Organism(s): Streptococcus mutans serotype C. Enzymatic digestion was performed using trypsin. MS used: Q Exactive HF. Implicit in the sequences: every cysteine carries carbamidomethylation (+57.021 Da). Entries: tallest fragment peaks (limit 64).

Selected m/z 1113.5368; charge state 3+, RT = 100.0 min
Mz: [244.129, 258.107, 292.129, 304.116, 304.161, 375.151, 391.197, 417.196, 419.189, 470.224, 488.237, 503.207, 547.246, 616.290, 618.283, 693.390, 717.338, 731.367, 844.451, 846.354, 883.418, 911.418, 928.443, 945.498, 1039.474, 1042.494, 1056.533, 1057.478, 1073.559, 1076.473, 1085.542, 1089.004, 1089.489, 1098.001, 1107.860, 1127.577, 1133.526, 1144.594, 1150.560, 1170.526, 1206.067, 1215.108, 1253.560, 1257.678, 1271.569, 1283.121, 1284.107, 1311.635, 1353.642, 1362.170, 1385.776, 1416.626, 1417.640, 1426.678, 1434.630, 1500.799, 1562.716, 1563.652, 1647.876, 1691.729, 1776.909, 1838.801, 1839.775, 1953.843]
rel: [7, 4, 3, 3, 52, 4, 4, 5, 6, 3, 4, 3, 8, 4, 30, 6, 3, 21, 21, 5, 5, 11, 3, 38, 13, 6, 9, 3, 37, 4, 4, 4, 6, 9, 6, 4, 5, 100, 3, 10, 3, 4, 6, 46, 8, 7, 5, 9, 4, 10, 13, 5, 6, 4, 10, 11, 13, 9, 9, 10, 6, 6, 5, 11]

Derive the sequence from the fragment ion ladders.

A neutral mass of 3337.589 Da follows from the precursor at m/z 1113.5368 with charge 3+.

Starting from water plus a proton (19.018), the y series reads from the C-terminus:
y2 304.161: +285.143 = a mass that would fit E + R, or V + W
y3 419.189: +115.028 = D
y4 547.246: +128.057 = Q
y5 618.283: +71.037 = A
y6 731.367: +113.084 = L/I
y7 844.451: +113.084 = L/I
y8 945.498: +101.047 = T
y9 1073.559: +128.061 = Q
y10 1144.594: +71.035 = A
y11 1257.678: +113.084 = L/I
y12 1385.776: +128.098 = K
y13 1500.799: +115.023 = D
y14 1647.876: +147.077 = F
y15 1776.909: +129.033 = E
Subtract the last y ion from the whole peptide (MH+): 1561.69 = an unassigned stretch

With a proton (1.007) as the starting point, the b ladder from the N-terminus reads:
b? 417.196: +416.189 = an unassigned stretch
b? 488.237: +71.041 = A
b? 616.290: +128.053 = Q
b? 717.338: +101.048 = T
b? 911.418: +194.080 = a mass that would fit G + H
b? 1039.474: +128.056 = Q
b? 1170.526: +131.052 = M
b? 1271.569: +101.043 = T
b? 1434.630: +163.061 = Y
b? 1691.729: +257.099 = a mass that would fit A + W, or C(+57.02) + P, or E + Q
b? 1838.801: +147.072 = F
b? 1953.843: +115.042 = D

b 1434.630 plus y 1776.909 differs from the neutral mass plus two protons by 128.06 = Q

Together the steps give <gap 416.189>AQT<gap 194.080>QMTYQEFDKLAQTLLAQD<gap 285.143>, with each open stretch written as its mass. I and L are not distinguished.

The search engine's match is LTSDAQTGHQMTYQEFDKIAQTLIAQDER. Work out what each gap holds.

416.189 = LTSD (calculated 416.191)
194.080 = GH (calculated 194.080)
285.143 = ER (calculated 285.144)
Its calculated mass is 3337.588 Da, and the precursor gives 3337.589.

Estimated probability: 99%
What each peak is: 244.129 int. DK, 258.107 int. QE, 292.129 int. YQ, 304.116 int. TSD, 304.161 y2, 375.151 int. TSDA, 391.197 int. FDK, 417.196 b4, 419.189 y3, 470.224 b5-H2O, 488.237 b5, 547.246 y4, 616.290 b6, 618.283 y5, 693.390 y12 2+, 717.338 b7, 731.367 y6, 844.451 y7, 911.418 b9, 945.498 y8, 1039.474 b10, 1056.533 y9-NH3, 1073.559 y9, 1089.004 b19-H2O 2+, 1089.489 b19-NH3 2+, 1098.001 b19 2+, 1107.860 p-NH3 3+, 1127.577 y10-NH3, 1133.526 b20 2+, 1144.594 y10, 1150.560 y19 2+, 1170.526 b11, 1206.067 y20-NH3 2+, 1253.560 b12-H2O, 1257.678 y11, 1271.569 b12, 1283.121 y21 2+, 1311.635 y22 2+, 1353.642 y23-NH3 2+, 1362.170 y23 2+, 1385.776 y12, 1416.626 b13-H2O, 1417.640 b13-H2O isotope, 1434.630 b13, 1500.799 y13, 1647.876 y14, 1691.729 b15, 1776.909 y15, 1838.801 b16, 1953.843 b17